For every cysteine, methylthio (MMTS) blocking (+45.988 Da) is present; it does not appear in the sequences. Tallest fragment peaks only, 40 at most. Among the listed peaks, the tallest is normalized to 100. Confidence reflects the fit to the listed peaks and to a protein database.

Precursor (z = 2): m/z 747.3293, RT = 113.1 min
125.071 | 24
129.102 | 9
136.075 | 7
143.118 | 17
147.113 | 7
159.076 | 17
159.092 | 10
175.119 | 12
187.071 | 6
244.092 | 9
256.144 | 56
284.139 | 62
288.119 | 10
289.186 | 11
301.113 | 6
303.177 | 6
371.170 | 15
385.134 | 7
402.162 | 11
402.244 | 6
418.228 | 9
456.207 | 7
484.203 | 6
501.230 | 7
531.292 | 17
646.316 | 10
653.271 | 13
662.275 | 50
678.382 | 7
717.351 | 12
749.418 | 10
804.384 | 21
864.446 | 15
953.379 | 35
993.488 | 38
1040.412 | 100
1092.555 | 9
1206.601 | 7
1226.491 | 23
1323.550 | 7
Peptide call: GLPWSCSADEVQR, 99%
Mods: only the fixed ones
Chemical formula: C62H96N18O21S2
Monoisotopic mass: 1492.6439 Da
Intensity explained: 70%
Order not fixed by the main ion series: G1-L2
Assigned peaks: 175.119 y1; 303.177 y2; 402.244 y3; 531.292 y4; 646.316 y5; 717.351 y6; 804.384 y7; 953.379 y8; 1040.412 y9; 1226.491 y10; 1323.550 y11; 662.275 y11^2; 653.271 y11-18^2; 143.118 a2; 159.076 internal SA; 187.071 internal AD; 256.144 internal PW-28; 284.139 internal PW; 371.170 internal PWS; 159.092 W immonium

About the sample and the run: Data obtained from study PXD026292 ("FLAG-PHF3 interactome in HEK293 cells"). The sample was obtained from Homo sapiens. The sample: strain: HEK293T; material: cells (anti-FLAG immunoprecipitate); time: 48 h after transfection. Digestion: trypsin. The fragmentation method was HCD, and the measurements were made on Q Exactive.